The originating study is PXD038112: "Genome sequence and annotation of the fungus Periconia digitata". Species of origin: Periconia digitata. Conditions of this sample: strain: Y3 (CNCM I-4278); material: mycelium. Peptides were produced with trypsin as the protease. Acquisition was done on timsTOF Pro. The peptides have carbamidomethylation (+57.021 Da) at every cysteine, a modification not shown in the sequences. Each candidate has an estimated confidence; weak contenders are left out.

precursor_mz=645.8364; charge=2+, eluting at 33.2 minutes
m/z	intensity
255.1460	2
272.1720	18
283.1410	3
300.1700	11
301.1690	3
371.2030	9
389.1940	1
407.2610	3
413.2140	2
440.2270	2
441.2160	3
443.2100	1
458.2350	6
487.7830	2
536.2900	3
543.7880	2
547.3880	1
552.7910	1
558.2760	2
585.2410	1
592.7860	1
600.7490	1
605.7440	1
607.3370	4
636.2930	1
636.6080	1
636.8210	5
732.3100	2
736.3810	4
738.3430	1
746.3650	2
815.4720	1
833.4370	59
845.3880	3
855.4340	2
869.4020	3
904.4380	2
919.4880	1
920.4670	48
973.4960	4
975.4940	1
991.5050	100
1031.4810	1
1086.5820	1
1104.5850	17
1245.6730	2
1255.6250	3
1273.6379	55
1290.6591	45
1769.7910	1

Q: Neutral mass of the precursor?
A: 1289.658 Da, calculated as (m/z − 1.00728) × 2.

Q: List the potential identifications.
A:
* WLASPEAEFLK 0.99

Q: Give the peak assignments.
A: 407.26 is y3+; 607.34 is y5+; 736.38 is y6+; 833.44 is y7+; 920.47 is y8+; 991.51 is y9+; 1104.59 is y10+; 552.79 is y10++; 300.17 is b2+; 371.20 is b3+; 458.24 is b4+; 1031.48 is b9+; 973.50 is y9-H2O+; 1086.58 is y10-H2O+; 543.79 is y10-H2O++; 440.23 is b4-H2O+; 272.17 is a2+; 636.82 is precursor-H2O++; 1290.66 is precursor+

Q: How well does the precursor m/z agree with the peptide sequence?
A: The calculated value is m/z 645.8401, and the resulting error is -5.7 ppm.

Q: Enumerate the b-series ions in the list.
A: b2, b3, b4 and b9.

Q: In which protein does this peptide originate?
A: NAD(P)-binding protein (PDIGIT_LOCUS2719, A0A9W4XR56), residues 250 to 260.